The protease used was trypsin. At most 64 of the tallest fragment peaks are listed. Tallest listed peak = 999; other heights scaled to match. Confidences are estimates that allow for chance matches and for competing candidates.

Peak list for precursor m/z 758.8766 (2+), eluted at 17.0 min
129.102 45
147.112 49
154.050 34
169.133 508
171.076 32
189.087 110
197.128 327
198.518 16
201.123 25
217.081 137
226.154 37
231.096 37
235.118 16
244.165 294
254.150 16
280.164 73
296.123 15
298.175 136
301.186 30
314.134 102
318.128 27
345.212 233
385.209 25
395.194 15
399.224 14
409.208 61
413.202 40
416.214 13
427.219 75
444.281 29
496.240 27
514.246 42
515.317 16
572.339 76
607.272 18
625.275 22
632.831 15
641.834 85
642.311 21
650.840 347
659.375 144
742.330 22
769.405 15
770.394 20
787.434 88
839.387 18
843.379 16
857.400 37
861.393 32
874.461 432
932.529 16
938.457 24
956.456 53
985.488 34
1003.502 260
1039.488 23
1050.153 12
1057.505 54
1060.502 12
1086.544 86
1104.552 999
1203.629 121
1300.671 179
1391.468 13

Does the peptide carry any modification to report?
The answer is no.

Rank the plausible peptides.
SEPVTESQSGAVTPK [secure]

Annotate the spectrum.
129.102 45 y1-H2O
147.112 49 y1
154.050 34 unassigned
169.133 508 int. PV-CO
171.076 32 unassigned
189.087 110 a2
197.128 327 int. PV
198.518 16 unassigned
201.123 25 int. VT
217.081 137 b2
226.154 37 y2-H2O
231.096 37 int. TE
235.118 16 unassigned
244.165 294 y2
254.150 16 unassigned
280.164 73 int. PVT-H2O
296.123 15 b3-H2O
298.175 136 int. PVT
301.186 30 unassigned
314.134 102 b3
318.128 27 int. TES
345.212 233 y3
385.209 25 y8-H2O^2+
395.194 15 b4-H2O
399.224 14 unassigned
409.208 61 unassigned
413.202 40 b4
416.214 13 unassigned
427.219 75 int. EPVT
444.281 29 y4
496.240 27 b5-H2O
514.246 42 b5
515.317 16 y5
572.339 76 y6
607.272 18 unassigned
625.275 22 unassigned
632.831 15 unassigned
641.834 85 y13-H2O^2+
642.311 21 int. PVTESQ
650.840 347 y13^2+
659.375 144 y7
742.330 22 unassigned
769.405 15 unassigned
770.394 20 unassigned
787.434 88 y8
839.387 18 unassigned
843.379 16 unassigned
857.400 37 unassigned
861.393 32 unassigned
874.461 432 y9
932.529 16 unassigned
938.457 24 unassigned
956.456 53 unassigned
985.488 34 y10-H2O
1003.502 260 y10
1039.488 23 unassigned
1050.153 12 unassigned
1057.505 54 unassigned
1060.502 12 unassigned
1086.544 86 y11-H2O
1104.552 999 y11
1203.629 121 y12
1300.671 179 y13
1391.468 13 unassigned

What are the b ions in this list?
b2, b3, b4 and b5.

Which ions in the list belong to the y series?
y1, y2, y3, y4, y5, y6, y7, y8, y9, y10, y11, y12 and y13.

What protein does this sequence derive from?
AMP-activated protein kinase glycogen-binding domain-containing protein (SMACR_07073, A0A8S8ZLW7), residues 905 to 919.